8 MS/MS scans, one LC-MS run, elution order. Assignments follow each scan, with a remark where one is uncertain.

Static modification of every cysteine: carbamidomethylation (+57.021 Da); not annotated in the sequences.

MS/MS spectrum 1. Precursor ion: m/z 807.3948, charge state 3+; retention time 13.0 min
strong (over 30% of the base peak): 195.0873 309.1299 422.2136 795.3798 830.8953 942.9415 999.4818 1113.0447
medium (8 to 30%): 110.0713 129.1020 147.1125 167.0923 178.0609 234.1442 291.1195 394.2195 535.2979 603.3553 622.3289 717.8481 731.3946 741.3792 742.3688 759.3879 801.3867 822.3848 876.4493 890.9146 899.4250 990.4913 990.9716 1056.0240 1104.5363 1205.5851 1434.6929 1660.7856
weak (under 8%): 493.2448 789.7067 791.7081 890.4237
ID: GHNILSHPETQSQNSADRNVSK as its M+1 isotope [confident, 99%]
Peak labels:
m/z 147.1125: y_1
m/z 234.1442: y_2
m/z 603.3553: y_5
m/z 876.4493: y_8
m/z 990.4913: y_9
m/z 1205.5851: y_11
m/z 1434.6929: y_13
m/z 717.8481: y_13^2
m/z 1660.7856: y_15
m/z 830.8953: y_15^2
m/z 899.4250: y_16^2
m/z 942.9415: y_17^2
m/z 999.4818: y_18^2
m/z 1056.0240: y_19^2
m/z 1113.0447: y_20^2
m/z 742.3688: y_20^3
m/z 195.0873: b_2
m/z 309.1299: b_3
m/z 422.2136: b_4
m/z 535.2979: b_5
m/z 622.3289: b_6
m/z 759.3879: b_7
m/z 493.2448: b_9^2
m/z 129.1020: y_1-H2O
m/z 822.3848: y_15-NH3^2
m/z 890.4237: y_16-H2O^2
m/z 890.9146: y_16-NH3^2
m/z 990.9716: y_18-NH3^2
m/z 1104.5363: y_20-NH3^2
m/z 291.1195: b_3-H2O
m/z 741.3792: b_7-H2O
m/z 167.0923: a_2
m/z 394.2195: a_4
m/z 731.3946: a_7
m/z 801.3867: precursor-NH3^3
m/z 110.0713: imm H

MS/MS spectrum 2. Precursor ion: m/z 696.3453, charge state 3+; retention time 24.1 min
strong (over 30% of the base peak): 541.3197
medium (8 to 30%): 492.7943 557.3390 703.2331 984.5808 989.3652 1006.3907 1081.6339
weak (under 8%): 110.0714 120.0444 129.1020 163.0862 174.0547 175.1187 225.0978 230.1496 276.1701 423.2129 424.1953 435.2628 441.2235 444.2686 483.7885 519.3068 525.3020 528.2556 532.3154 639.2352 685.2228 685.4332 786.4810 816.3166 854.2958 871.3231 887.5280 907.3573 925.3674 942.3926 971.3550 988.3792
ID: W[+3.9949]LHSM[+15.9949]TDDPPTTKPLTAR [fairly confident, 90%]
Peak labels:
m/z 175.1187: y_1
m/z 557.3390: y_5
m/z 685.4332: y_6
m/z 786.4810: y_7
m/z 887.5280: y_8
m/z 444.2686: y_8^2
m/z 984.5808: y_9
m/z 492.7943: y_9^2
m/z 1081.6339: y_10
m/z 541.3197: y_10^2
m/z 441.2235: b_3
m/z 528.2556: b_4
m/z 1006.3907: b_8
m/z 435.2628: y_8-H2O^2
m/z 483.7885: y_9-H2O^2
m/z 532.3154: y_10-H2O^2
m/z 423.2129: b_3-H2O
m/z 942.3926: b_8-CH4SO
m/z 988.3792: b_8-H2O
m/z 163.0862: a_1
m/z 276.1701: a_2
m/z 225.0978: HS internal
m/z 230.1496: TK internal
m/z 525.3020: PPTTK internal
m/z 110.0714: imm H

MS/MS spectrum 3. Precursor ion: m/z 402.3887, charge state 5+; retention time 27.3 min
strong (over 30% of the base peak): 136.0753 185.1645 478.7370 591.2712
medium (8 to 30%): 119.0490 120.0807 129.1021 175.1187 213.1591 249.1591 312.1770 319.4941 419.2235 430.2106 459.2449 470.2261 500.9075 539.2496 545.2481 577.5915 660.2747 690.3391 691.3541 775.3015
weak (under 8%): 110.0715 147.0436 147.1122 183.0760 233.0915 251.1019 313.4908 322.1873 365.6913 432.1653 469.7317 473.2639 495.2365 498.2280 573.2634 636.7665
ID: LYDDLRCDPERDHFR as its M+1 isotope [confident, 99%]
Peak labels:
m/z 175.1187: y_1
m/z 322.1873: y_2
m/z 459.2449: y_3
m/z 365.6913: y_5^2
m/z 430.2106: y_6^2
m/z 478.7370: y_7^2
m/z 319.4941: y_7^3
m/z 500.9075: y_11^3
m/z 539.2496: y_12^3
m/z 577.5915: y_13^3
m/z 469.7317: y_7-H2O^2
m/z 470.2261: y_7-NH3^2
m/z 249.1591: a_2
m/z 432.1653: RCD internal
m/z 498.2280: DPER internal
m/z 545.2481: DLRC internal
m/z 110.0715: imm H
m/z 120.0807: imm F
m/z 136.0753: imm Y

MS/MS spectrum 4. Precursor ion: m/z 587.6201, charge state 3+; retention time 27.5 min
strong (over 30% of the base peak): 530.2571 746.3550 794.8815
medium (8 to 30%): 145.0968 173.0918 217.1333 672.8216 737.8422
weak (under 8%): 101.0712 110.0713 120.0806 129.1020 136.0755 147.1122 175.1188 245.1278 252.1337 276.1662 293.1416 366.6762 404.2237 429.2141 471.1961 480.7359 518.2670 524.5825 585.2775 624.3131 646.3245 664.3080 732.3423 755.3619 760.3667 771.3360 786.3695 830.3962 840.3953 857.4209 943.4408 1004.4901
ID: TAPFD[-18.0106]SRFPNQNQTR [fairly confident, 90%]
Peak labels:
m/z 175.1188: y_1
m/z 276.1662: y_2
m/z 404.2237: y_3
m/z 518.2670: y_4
m/z 646.3245: y_5
m/z 760.3667: y_6
m/z 857.4209: y_7
m/z 429.2141: y_7^2
m/z 1004.4901: y_8
m/z 624.3131: y_10^2
m/z 672.8216: y_11^2
m/z 746.3550: y_12^2
m/z 794.8815: y_13^2
m/z 530.2571: y_13^3
m/z 830.3962: y_14^2
m/z 173.0918: b_2
m/z 840.3953: y_7-NH3
m/z 664.3080: y_11-NH3^2
m/z 737.8422: y_12-NH3^2
m/z 786.3695: y_13-NH3^2
m/z 252.1337: b_3-H2O
m/z 145.0968: a_2
m/z 217.1333: PF-CO internal
m/z 245.1278: PF internal
m/z 585.2775: PFD[-18.0106]SR internal
m/z 732.3423: PFD[-18.0106]SRF internal
m/z 101.0712: imm Q
m/z 120.0806: imm F

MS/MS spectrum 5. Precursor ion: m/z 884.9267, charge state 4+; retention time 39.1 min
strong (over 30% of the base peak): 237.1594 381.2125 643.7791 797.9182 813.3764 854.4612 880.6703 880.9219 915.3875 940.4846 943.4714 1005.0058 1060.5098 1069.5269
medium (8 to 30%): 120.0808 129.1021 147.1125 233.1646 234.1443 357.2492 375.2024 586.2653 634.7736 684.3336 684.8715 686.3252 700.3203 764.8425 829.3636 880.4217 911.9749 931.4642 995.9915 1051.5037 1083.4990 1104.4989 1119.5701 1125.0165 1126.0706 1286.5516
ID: no reliable match

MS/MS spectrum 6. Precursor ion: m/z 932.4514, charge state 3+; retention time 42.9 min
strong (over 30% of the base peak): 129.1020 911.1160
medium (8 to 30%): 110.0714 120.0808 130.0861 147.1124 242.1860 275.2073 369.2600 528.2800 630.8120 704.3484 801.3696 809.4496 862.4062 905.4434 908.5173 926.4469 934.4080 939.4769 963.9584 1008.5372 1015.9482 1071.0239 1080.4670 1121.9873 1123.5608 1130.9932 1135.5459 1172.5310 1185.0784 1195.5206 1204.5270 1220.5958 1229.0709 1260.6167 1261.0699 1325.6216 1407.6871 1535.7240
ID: no reliable match

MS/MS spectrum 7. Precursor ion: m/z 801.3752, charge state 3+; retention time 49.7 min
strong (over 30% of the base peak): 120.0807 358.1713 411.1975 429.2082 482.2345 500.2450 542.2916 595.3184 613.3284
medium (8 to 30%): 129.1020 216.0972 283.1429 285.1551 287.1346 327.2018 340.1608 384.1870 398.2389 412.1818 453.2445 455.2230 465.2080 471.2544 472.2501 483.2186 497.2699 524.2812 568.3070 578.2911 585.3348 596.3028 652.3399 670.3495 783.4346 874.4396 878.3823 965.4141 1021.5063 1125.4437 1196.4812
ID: VRFEDGAVFLAACSSGDTDEVR as its M+1 isotope [fairly confident, 90%]
Peak labels:
m/z 878.3823: y_8
m/z 965.4141: y_9
m/z 1125.4437: y_10
m/z 1196.4812: y_11
m/z 874.4396: b_8
m/z 1021.5063: b_9
m/z 500.2450: y_4-H2O
m/z 120.0807: b_2-NH3^2
m/z 429.2082: b_8-NH3^2

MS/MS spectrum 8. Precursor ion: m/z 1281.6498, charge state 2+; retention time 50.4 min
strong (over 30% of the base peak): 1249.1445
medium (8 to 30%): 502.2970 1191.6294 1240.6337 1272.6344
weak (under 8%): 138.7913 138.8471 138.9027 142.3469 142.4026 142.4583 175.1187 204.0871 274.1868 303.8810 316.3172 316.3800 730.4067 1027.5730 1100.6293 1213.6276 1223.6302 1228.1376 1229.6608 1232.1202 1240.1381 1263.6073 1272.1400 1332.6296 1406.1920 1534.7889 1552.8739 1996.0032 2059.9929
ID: DRM[+15.9949]VNSNLASVEELKEIDVEVR as its M+1 isotope [fairly confident, 90%]
Peak labels:
m/z 175.1187: y_1
m/z 274.1868: y_2
m/z 502.2970: y_4
m/z 730.4067: y_6
m/z 1100.6293: y_9
m/z 1229.6608: y_10
m/z 1223.6302: y_21^2
m/z 1332.6296: b_12
m/z 2059.9929: b_18
m/z 1191.6294: y_21-CH4SO^2
m/z 1996.0032: b_18-CH4SO
m/z 1249.1445: precursor-CH4SO^2
m/z 1272.1400: precursor-H2O^2
m/z 1272.6344: precursor-NH3^2

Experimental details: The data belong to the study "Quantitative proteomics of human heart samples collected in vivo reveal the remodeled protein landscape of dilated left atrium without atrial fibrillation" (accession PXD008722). The sample was prepared from Homo sapiens. Deep label-free proteomics of cardiac biopsies taken during mitral valve surgery from patients with mitral valve regurgitation and dilated left atrium but no atrial fibrillation, comparing right atrium, left atrium and left ventricle. These runs cover only right atrial biopsies from three individuals, each pre-fractionated into 12 high-pH fractions. Sample conditions: material: right atrium biopsy; clinical group: mitral valve regurgitation; fraction: 2. The digest was prepared with trypsin. Spectra were acquired by HCD fragmentation; the instrument was Q Exactive.